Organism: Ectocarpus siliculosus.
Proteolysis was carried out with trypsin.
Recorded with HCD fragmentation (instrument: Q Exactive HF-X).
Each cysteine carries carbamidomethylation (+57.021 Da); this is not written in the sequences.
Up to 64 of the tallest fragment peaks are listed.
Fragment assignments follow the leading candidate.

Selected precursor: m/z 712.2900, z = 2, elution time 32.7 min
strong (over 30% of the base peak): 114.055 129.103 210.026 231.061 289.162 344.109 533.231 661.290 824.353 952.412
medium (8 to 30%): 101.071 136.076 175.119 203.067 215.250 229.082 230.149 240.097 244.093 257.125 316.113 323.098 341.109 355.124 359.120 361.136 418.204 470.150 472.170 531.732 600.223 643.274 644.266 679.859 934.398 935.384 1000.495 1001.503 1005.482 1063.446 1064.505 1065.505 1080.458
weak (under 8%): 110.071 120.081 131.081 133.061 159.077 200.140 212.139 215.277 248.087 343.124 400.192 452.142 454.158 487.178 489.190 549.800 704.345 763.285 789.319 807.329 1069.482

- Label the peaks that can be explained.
  175.12  y1
289.16  y2
418.20  y3
533.23  y4
661.29  y5
824.35  y6
952.41  y7
114.06  b1
229.08  b2
344.11  b3
472.17  b4
600.22  b5
763.29  b6
400.19  y3-H2O
643.27  y5-H2O
644.27  y5-NH3
807.33  y6-NH3
934.40  y7-H2O
935.38  y7-NH3
1063.45  y8-NH3
531.73  y8-H2O^2
454.16  b4-H2O
316.11  a3
203.07  internal DD-CO
231.06  internal DD
244.09  internal DQ
257.13  internal QQ
359.12  internal DDQ
487.18  internal DDQQ
101.07  imm(Q)
136.08  imm(Y)

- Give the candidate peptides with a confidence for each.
  [+42.0106]-ADDQQYQDENR, very strong

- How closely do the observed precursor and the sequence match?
  m/z calculated: 712.2897. Resulting error: +0.5 ppm.

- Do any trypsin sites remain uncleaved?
  No site was missed.

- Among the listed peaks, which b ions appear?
  b1, b2, b3, b4, b5 and b6.

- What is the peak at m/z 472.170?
  At m/z 472.170 the ion is b4, which denotes the first 4 residues (ADDQ), charge 1+.